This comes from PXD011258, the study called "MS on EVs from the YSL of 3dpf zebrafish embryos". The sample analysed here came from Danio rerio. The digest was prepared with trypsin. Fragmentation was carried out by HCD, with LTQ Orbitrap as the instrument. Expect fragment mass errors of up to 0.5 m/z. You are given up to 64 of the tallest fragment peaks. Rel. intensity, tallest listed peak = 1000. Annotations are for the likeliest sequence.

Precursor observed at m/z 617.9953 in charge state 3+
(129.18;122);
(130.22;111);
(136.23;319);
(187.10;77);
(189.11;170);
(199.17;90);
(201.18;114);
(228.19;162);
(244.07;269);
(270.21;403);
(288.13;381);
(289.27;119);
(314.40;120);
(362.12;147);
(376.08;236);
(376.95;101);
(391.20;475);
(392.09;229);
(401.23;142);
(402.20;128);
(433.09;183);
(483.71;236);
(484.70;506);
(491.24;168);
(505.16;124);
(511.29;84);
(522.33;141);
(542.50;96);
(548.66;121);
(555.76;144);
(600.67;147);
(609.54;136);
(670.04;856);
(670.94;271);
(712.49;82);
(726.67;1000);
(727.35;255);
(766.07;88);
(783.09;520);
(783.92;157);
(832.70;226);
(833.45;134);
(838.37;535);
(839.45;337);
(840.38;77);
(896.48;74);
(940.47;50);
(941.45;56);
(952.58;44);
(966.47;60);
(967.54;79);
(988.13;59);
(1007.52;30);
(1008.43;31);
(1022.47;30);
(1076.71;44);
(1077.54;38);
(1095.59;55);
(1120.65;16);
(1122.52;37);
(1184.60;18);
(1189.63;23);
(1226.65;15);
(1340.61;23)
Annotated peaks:
189.11: b2
201.18: b4++
244.07: y2-H2O
270.21: b3-H2O
288.13: b3
376.08: y4
401.23: b4
483.71: y9++
484.70: y13+++
491.24: y5
522.33: y14+++
548.66: y10++
670.04: y12++
726.67: y13++
783.09: y14++
832.70: y15++
838.37: y8
966.47: y9
1095.59: y10
Peptide: STVILGWEKPLHDGGSR, 99%
Mods: none
Error: +0.1 ppm
Explained intensity: 54%
Backbone bonds with an ion: 9 of 16
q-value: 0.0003
From protein: Titin isoform X1 (ttn.2, A0AC58GHF7)
Position in protein: 28344-28360
Residues the ladder does not order: S1-T2, G6-W7, P10-H12, G14-R17